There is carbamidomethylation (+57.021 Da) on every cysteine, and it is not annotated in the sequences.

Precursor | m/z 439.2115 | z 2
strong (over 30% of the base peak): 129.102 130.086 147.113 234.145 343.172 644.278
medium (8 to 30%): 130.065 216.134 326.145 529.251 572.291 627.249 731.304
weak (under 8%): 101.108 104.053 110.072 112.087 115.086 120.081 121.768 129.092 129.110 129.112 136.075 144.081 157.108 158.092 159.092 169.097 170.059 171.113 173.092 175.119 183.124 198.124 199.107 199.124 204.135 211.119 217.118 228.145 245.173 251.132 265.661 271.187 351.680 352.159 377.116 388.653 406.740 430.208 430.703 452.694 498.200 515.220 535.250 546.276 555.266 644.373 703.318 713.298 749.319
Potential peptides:
#1 RADWDSK, very strong, 99%
Modified residues: none
Elemental formula: C37H56N12O13
Theoretical neutral mass: 876.4090 Da
Precursor mass error: -0.6 ppm
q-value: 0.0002
Observed mass: 876.408 Da
Fragment ions: {"y(1)": 147.113, "y(2)": 234.145, "y(4)": 535.250, "b(2)": 228.145, "b(3)": 343.172, "b(4)": 529.251, "b(5)": 644.278, "b(6)": 731.304, "y(1)-H2O": 129.102, "y(1)-NH3": 130.086, "y(2)-H2O": 216.134, "y(2)-NH3": 217.118, "y(6)-H2O^2": 352.159, "b(2)-NH3": 211.119, "b(3)-NH3": 326.145, "b(5)-NH3": 627.249, "b(6)-H2O": 713.298, "a(1)": 129.112, "a(6)": 703.318, "p-H2O^2": 430.208, "imm. K": 101.108, "imm. R-NH3": 112.087, "imm. W": 159.092}

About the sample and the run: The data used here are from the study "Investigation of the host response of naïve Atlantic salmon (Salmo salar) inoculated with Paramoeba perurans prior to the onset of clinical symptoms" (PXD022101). Species sampled: Salmo salar. Naive Atlantic salmon were challenged with the amoeba Paramoeba perurans, the cause of amoebic gill disease, and gill and serum were sampled from unchallenged controls and at 2, 3, 4, 7, 9, 11 and 14 days post-inoculation (four fish per timepoint). Label-free proteomics compared each timepoint with naive controls to characterise the early host immune response. This deposit holds serum runs only. Serum diluted in Tris/SDS buffer, reduced with DTT, FASP clean-up, iodoacetamide alkylation, trypsin digestion, C18 StageTip desalting; 60 min C18 nanoLC gradient, Q Exactive data-dependent top-12 HCD, label-free. Sample conditions: material: blood serum. The proteins were cleaved with trypsin. MS instrument: Q Exactive | fragmentation: HCD.